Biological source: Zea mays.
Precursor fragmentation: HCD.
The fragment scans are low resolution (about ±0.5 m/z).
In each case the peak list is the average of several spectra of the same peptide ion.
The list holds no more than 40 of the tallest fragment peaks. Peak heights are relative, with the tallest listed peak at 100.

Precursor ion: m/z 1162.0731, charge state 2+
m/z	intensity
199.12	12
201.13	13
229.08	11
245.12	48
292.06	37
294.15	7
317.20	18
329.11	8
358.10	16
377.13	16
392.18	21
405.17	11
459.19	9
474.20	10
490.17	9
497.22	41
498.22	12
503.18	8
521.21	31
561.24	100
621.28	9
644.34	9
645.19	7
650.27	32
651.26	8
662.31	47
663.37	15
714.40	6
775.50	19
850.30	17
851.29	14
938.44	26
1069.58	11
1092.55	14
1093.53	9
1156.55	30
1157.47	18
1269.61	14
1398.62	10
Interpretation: GSFLPFFEELSMYITPM[Oxidation]LGK [99%]
Modifications: oxidation on M17; Theoretical neutral mass: 2322.1316 Da; Bond coverage: 11 of 19
Assigned peaks:
317.20  y3
561.24  y5
662.31  y6
775.50  y7
938.44  y8
1069.58  y9
1156.55  y10
1269.61  y11
1398.62  y12
292.06  b3
405.17  b4
644.34  y6-H2O
377.13  a4
474.20  a5
621.28  a6
663.37  y6 M+1
1157.47  y10 M+1